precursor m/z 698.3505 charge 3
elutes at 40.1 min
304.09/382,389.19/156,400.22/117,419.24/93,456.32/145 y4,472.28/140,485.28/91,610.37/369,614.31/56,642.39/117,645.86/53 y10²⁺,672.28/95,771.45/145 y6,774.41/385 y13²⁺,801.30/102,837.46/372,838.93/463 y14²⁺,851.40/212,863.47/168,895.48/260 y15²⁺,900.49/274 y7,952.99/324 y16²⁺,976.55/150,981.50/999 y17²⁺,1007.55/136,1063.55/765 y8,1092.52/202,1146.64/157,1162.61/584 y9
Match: MGDIEGAEKVYEEWLPVK
Certainty: 99%
Could also be: none
Modifications: none
Molecular formula: C95H145N21O30S
Calculated mass: 2092.0187 Da
Share of listed intensity explained: 59%
Backbone bonds with an ion: 11 of 17
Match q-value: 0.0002
Neutral mass: 2092.030 Da
Stretches of unproven order: G6-E8, E13-W14, L15-K18

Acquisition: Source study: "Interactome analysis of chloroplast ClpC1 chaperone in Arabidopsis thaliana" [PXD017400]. In terms of species, the sample is from Arabidopsis thaliana. The sample: material: rosette leaf, StrepTactin affinity eluate. For digestion, trypsin was used. Recorded on Q Exactive.